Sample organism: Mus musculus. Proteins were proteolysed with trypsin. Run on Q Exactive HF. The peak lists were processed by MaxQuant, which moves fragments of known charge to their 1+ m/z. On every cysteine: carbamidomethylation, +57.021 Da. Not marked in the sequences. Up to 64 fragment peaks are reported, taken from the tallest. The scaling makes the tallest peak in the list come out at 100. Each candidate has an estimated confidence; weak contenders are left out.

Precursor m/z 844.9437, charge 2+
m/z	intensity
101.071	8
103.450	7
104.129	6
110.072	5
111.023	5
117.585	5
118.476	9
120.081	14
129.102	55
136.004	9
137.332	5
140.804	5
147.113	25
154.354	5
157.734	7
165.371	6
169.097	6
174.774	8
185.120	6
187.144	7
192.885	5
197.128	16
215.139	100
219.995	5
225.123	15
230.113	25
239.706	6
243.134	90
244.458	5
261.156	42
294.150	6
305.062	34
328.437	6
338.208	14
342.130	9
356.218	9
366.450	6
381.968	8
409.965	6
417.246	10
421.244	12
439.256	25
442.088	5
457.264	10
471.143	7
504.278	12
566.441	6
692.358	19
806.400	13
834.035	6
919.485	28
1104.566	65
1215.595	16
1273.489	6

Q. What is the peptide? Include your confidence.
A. EILTQGQLNSTSGVNK (very high)

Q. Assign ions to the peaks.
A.
- y1, 147.113
- y2, 261.156
- y4, 417.246
- y5, 504.278
- y7, 692.358
- y8, 806.400
- y9, 919.485
- y11, 1104.566
- b2, 243.134
- b3, 356.218
- b4, 457.264
- y1-H2O, 129.102
- y12-NH3, 1215.595
- b2-H2O, 225.123
- b3-H2O, 338.208
- b4-H2O, 439.256
- a2, 215.139
- internal TQ, 230.113
- immonium Q, 101.071

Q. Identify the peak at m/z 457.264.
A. m/z 457.264 is assigned as b4, that is, the first 4 residues (EILT), charge 1+.

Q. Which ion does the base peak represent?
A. What appears at m/z 215.139 is a2, namely the first 2 residues (EI), charge 1+, minus CO.